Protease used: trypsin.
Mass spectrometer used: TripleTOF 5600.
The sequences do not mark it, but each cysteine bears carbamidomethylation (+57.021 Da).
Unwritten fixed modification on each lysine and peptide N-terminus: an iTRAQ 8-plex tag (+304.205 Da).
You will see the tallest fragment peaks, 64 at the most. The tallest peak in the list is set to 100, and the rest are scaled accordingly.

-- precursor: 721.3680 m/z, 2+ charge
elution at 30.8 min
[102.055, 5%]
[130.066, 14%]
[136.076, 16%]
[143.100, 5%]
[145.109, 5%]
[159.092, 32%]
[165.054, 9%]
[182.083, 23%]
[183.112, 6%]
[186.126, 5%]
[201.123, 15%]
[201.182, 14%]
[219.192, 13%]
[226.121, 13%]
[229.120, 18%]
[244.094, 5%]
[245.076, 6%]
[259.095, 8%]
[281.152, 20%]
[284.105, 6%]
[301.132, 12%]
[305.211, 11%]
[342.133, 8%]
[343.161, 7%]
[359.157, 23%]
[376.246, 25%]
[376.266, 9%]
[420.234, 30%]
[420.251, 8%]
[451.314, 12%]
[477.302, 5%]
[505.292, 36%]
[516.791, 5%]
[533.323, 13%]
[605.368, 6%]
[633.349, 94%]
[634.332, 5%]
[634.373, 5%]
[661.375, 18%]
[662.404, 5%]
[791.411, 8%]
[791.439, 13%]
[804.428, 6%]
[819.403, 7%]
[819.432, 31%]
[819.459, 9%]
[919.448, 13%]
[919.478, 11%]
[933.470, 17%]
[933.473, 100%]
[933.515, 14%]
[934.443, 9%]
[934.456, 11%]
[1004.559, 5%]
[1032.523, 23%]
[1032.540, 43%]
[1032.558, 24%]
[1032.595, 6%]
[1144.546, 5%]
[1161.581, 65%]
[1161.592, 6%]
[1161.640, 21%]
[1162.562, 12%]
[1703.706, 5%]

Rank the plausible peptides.
AEQWNVEVY
Assignment confidence: almost certain

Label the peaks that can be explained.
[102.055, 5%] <imm E>
[130.066, 14%] <none>
[136.076, 16%] <imm Y>
[143.100, 5%] <none>
[145.109, 5%] <none>
[159.092, 32%] <imm W>
[165.054, 9%] <none>
[182.083, 23%] <y1>
[183.112, 6%] <none>
[186.126, 5%] <none>
[201.123, 15%] <internal VE-CO>
[201.182, 14%] <none>
[219.192, 13%] <none>
[226.121, 13%] <none>
[229.120, 18%] <internal VE>
[244.094, 5%] <none>
[245.076, 6%] <none>
[259.095, 8%] <none>
[281.152, 20%] <y2>
[284.105, 6%] <none>
[301.132, 12%] <internal WN>
[305.211, 11%] <tag ion>
[342.133, 8%] <none>
[343.161, 7%] <internal NVE>
[359.157, 23%] <none>
[376.246, 25%] <b1>
[376.266, 9%] <none>
[420.234, 30%] <none>
[420.251, 8%] <none>
[451.314, 12%] <none>
[477.302, 5%] <a2>
[505.292, 36%] <b2>
[516.791, 5%] <none>
[533.323, 13%] <none>
[605.368, 6%] <none>
[633.349, 94%] <b3>
[634.332, 5%] <none>
[634.373, 5%] <none>
[661.375, 18%] <none>
[662.404, 5%] <none>
[791.411, 8%] <none>
[791.439, 13%] <a4>
[804.428, 6%] <none>
[819.403, 7%] <none>
[819.432, 31%] <b4>
[819.459, 9%] <none>
[919.448, 13%] <none>
[919.478, 11%] <none>
[933.470, 17%] <none>
[933.473, 100%] <b5>
[933.515, 14%] <none>
[934.443, 9%] <none>
[934.456, 11%] <none>
[1004.559, 5%] <none>
[1032.523, 23%] <none>
[1032.540, 43%] <b6>
[1032.558, 24%] <none>
[1032.595, 6%] <none>
[1144.546, 5%] <b7-NH3>
[1161.581, 65%] <b7>
[1161.592, 6%] <none>
[1161.640, 21%] <none>
[1162.562, 12%] <none>
[1703.706, 5%] <none>

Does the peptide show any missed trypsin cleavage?
No.